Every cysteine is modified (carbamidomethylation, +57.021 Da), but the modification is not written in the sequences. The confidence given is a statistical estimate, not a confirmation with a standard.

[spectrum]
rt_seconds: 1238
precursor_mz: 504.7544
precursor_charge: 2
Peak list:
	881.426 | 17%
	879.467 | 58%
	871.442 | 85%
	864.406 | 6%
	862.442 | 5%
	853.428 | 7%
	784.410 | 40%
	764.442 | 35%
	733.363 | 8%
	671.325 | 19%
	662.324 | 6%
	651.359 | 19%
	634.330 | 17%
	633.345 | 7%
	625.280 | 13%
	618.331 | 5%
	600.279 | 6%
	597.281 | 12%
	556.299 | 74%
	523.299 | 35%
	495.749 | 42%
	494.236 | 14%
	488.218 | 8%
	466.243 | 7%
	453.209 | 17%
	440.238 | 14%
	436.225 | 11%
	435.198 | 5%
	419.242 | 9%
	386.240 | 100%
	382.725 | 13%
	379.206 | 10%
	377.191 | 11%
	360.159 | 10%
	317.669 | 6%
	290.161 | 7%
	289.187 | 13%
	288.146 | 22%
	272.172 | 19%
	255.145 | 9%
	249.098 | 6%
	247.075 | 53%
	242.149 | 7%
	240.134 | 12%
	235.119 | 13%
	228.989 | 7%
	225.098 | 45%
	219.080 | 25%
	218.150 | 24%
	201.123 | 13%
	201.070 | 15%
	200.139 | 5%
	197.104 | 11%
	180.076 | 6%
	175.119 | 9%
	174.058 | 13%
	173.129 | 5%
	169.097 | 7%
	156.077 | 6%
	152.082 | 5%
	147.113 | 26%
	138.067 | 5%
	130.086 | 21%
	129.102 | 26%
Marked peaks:
- y1 +R, 175.119
- y2 +P, 272.172
- y3 +F, 419.242
- y4 +H, 556.299
- y5 +D, 671.325
- y6 +L, 784.410
- y7 +S, 871.442
- y7(2+), 436.225
- b2 +HS, 225.098
- b4 +LD, 453.209
- y2-NH3, 255.145
- y7-H2O, 853.428
- b4-H2O, 435.198
- a2, 197.104
- precursor-H2O(2+), 495.749
Possible identities: {"HSLDHFPR": 0.99}
Formula: C45H65N15O12
Precursor mass error: +0.5 ppm
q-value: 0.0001
Observed mass: 1007.494 Da
Stretches of unproven order: none

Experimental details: The proteins underwent trypsin digestion. Fragmentation was carried out by HCD, with Orbitrap Exploris 480 as the instrument.